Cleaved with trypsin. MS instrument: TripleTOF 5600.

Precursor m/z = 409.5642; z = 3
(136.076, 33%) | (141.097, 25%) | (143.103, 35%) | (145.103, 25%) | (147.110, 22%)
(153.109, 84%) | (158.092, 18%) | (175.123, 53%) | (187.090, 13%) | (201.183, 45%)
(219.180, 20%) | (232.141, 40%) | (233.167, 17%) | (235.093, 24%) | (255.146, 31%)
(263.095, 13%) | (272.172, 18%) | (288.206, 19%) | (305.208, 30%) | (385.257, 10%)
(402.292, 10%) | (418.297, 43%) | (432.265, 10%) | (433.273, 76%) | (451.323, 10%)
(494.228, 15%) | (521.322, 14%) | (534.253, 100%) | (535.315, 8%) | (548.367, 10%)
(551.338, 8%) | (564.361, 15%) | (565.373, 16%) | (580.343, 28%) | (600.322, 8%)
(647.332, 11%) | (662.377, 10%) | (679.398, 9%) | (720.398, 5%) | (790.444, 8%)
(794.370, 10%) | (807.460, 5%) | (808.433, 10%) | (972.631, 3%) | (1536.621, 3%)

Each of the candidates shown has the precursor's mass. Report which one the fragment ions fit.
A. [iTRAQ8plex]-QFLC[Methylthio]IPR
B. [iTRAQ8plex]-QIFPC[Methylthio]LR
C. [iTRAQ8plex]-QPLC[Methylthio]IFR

Candidate A.

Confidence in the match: highly likely, 90%
Labelled peaks: y2 at 272.17, y3 at 385.26, y4 at 534.25, y5 at 647.33, b1 at 433.27, b2 at 580.34, y1-17 at 158.09, y2-17 at 255.15